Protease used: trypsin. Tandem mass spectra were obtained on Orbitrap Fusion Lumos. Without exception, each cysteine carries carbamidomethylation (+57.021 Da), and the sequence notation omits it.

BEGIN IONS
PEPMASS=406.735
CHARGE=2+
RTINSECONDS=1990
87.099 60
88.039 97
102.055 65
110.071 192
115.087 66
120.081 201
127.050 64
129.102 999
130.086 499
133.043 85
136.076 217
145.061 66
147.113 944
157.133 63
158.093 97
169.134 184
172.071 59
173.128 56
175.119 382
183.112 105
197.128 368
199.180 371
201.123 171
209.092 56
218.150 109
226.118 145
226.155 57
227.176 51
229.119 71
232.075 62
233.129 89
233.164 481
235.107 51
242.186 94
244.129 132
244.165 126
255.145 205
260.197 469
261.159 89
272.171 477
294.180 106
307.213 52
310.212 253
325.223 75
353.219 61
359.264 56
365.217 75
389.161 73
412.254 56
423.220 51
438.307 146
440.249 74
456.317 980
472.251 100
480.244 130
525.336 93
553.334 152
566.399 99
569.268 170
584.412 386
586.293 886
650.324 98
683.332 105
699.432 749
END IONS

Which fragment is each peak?
102.055,imm E
158.093,y1-NH3
175.119,y1
199.180,a2
227.176,b2
255.145,y2-NH3
272.171,y2
412.254,b4
472.251,y4
569.268,y5-NH3
586.293,y5

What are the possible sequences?
IINAEPR - 98%

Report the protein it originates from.
Uncharacterized protein (g.28304, A0A1B6G7K4, Cuerna arida), residues 191 to 197.